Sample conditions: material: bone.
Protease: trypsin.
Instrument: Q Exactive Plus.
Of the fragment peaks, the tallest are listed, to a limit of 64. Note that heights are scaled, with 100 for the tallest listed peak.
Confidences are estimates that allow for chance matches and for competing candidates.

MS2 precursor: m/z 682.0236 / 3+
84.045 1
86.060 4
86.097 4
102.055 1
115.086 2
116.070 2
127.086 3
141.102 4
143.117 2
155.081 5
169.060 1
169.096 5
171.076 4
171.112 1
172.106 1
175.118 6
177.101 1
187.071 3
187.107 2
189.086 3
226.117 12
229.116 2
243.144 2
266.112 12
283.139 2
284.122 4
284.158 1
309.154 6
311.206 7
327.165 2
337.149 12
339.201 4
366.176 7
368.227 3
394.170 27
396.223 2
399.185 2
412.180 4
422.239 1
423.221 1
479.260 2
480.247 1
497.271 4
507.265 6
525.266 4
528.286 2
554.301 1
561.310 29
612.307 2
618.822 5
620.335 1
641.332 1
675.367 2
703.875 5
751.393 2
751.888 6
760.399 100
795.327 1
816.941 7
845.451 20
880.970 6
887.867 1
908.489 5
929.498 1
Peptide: EGPAGLP(ox)GIDGRP(ox)GPIGPAGAR (0.70) / none of these (0.30)
Matched peaks: Imm-E-H2O 84.045 | Imm-L/I 86.097 | a1 102.055 | internal GP-CO 127.086 | internal PA-CO 141.102 | internal GL-CO 143.117 | internal GP 155.081 | b2-H2O 169.060 | internal PA 169.096 | internal P(ox)G 171.076 | internal GL 171.112 | y1 175.118 | b2 187.071 | internal GPA 226.117 | internal ID 229.116 | b3-H2O 266.112 | internal GPAG 283.139 | b3 284.122 | internal GLP(ox) 284.158 | b4-H2O 337.149 | internal PAGL 339.201 | b5-H2O 394.170 | internal P(ox)GID 399.185 | b5 412.180 | a6 497.271 | b6 525.266 | y6 528.286 | y12++ 561.310 | internal P(ox)GIDGR 612.307 | y13++ 618.822 | y14++ 675.367 | y15++ 703.875 | y16-H2O++ 751.393 | y16-NH3++ 751.888 | y16++ 760.399 | y17++ 816.941 | y18++ 845.451 | y19++ 880.970 | y10 908.489 | y20++ 929.498